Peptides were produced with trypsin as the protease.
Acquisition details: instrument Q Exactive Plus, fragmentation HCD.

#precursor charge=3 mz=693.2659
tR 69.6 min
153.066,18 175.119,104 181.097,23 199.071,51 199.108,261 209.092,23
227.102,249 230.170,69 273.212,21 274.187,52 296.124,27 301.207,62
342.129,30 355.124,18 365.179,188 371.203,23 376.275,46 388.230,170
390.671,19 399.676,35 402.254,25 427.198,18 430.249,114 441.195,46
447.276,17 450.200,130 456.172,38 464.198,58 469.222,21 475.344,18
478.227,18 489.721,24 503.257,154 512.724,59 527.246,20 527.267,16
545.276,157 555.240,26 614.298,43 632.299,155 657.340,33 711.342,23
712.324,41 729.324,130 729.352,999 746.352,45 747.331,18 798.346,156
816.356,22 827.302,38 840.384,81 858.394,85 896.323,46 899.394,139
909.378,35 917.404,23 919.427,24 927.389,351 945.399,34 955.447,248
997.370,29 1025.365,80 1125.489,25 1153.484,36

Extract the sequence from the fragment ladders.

With a charge of 3+, the precursor at m/z 693.2659 amounts to 2076.776 Da as a neutral molecule.

Start at 19.018 (water plus a proton) and follow the y series from the C-terminus:
y1 175.119: +156.101 = R
y2 274.187: +99.068 = V
y3 388.230: +114.043 = N
y4 503.257: +115.027 = D
y5 632.299: +129.042 = E
y6 729.352: +97.053 = P
y7 858.394: +129.042 = E
y8 955.447: +97.053 = P
Subtracting the last y ion from MH+: 1122.34 = a gap that this step does not resolve

b ladder (N-terminus first), start = proton (1.007):
b1 301.207: +300.200 = A with the terminal +229.16
b2 430.249: +129.042 = E
b3 545.276: +115.027 = D
b ion 827.302: +282.026 = a gap that this step does not resolve

Joining the ladders at b 827.302 and y 955.447: 296.04 = a gap that this step does not resolve

Combined: (tmt)-AED<282.026><296.04>PEPEDNVR. These steps give only the mass of each gap.

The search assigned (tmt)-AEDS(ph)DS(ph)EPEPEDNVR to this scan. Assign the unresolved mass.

- S(ph)D: calculated 282.025, observed 282.026
- S(ph)E: calculated 296.041, observed 296.04
Peptide mass: 2076.777 Da (calculated).

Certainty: firm
Peak assignments: {"175.119": "y1", "274.187": "y2", "388.230": "y3", "503.257": "y4", "632.299": "y5", "729.352": "y6", "365.179": "y6 2+", "858.394": "y7", "955.447": "y8", "478.227": "y8 2+", "301.207": "b1", "430.249": "b2", "545.276": "b3", "827.302": "b5", "371.203": "y3-NH3", "711.342": "y6-H2O", "712.324": "y6-NH3", "840.384": "y7-H2O", "469.222": "y8-H2O 2+", "527.267": "b3-H2O", "614.298": "b4-H3PO4", "729.324": "b5-H3PO4", "896.323": "b6-H3PO4", "1025.365": "b7-H3PO4", "273.212": "a1", "402.254": "a2", "199.108": "EP-CO internal", "209.092": "EP-H2O internal", "227.102": "EP internal", "342.129": "PED internal", "456.172": "PEDN internal", "555.240": "PEDNV internal", "230.170": "cleaved tag"}